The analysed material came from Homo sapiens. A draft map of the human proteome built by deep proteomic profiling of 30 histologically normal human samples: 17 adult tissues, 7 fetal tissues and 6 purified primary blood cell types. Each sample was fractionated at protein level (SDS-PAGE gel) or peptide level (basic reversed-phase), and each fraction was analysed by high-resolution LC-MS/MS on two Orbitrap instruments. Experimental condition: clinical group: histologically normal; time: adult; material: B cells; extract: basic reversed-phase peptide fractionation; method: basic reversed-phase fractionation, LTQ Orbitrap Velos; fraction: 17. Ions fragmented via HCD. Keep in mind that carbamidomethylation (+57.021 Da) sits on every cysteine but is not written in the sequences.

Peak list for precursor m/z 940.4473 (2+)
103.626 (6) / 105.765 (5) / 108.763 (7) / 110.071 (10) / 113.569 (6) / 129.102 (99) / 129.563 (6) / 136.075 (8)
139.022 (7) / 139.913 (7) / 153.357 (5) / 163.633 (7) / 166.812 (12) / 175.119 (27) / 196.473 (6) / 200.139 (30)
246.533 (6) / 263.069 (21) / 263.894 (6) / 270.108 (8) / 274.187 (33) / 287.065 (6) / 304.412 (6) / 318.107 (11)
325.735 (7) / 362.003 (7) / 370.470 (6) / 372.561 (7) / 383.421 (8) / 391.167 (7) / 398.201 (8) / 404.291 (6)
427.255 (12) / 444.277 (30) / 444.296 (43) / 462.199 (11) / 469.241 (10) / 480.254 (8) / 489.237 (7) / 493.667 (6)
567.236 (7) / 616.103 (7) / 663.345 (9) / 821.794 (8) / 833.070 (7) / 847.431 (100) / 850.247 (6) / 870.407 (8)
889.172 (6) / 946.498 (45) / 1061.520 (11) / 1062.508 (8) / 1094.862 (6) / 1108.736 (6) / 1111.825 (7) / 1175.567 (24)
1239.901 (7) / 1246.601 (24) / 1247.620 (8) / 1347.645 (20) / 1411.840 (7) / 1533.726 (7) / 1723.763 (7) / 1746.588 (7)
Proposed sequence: AKM[+15.9949]DATANDVPSPYEVR
Reliability: 99%
Also possible: nothing close
Modified residues: oxidation on M3 | Precursor mass error: +1.0 ppm | Matched intensity: 43% | Backbone bonds with an ion: 12 of 16 | Neutral mass: 1878.880 Da | Order not fixed by the main ion series: A1-K2, P11-S12, P13-E15
Peak assignments:
103.626 (6) = n/a / 105.765 (5) = n/a / 108.763 (7) = n/a / 110.071 (10) = n/a / 113.569 (6) = n/a / 129.102 (99) = n/a / 129.563 (6) = n/a / 136.075 (8) = immonium Y
139.022 (7) = n/a / 139.913 (7) = n/a / 153.357 (5) = n/a / 163.633 (7) = n/a / 166.812 (12) = n/a / 175.119 (27) = y1 / 196.473 (6) = n/a / 200.139 (30) = b2
246.533 (6) = n/a / 263.069 (21) = n/a / 263.894 (6) = n/a / 270.108 (8) = n/a / 274.187 (33) = y2 / 287.065 (6) = n/a / 304.412 (6) = n/a / 318.107 (11) = n/a
325.735 (7) = n/a / 362.003 (7) = n/a / 370.470 (6) = n/a / 372.561 (7) = n/a / 383.421 (8) = n/a / 391.167 (7) = KM[+15.9949]D internal / 398.201 (8) = b4-CH4SO / 404.291 (6) = n/a
427.255 (12) = n/a / 444.277 (30) = n/a / 444.296 (43) = n/a / 462.199 (11) = b4 / 469.241 (10) = b5-CH4SO / 480.254 (8) = n/a / 489.237 (7) = PYEV internal / 493.667 (6) = n/a
567.236 (7) = n/a / 616.103 (7) = n/a / 663.345 (9) = y5 / 821.794 (8) = n/a / 833.070 (7) = n/a / 847.431 (100) = y7 / 850.247 (6) = n/a / 870.407 (8) = n/a
889.172 (6) = n/a / 946.498 (45) = y8 / 1061.520 (11) = y9 / 1062.508 (8) = n/a / 1094.862 (6) = n/a / 1108.736 (6) = n/a / 1111.825 (7) = n/a / 1175.567 (24) = y10
1239.901 (7) = n/a / 1246.601 (24) = y11 / 1247.620 (8) = n/a / 1347.645 (20) = y12 / 1411.840 (7) = n/a / 1533.726 (7) = y14 / 1723.763 (7) = n/a / 1746.588 (7) = n/a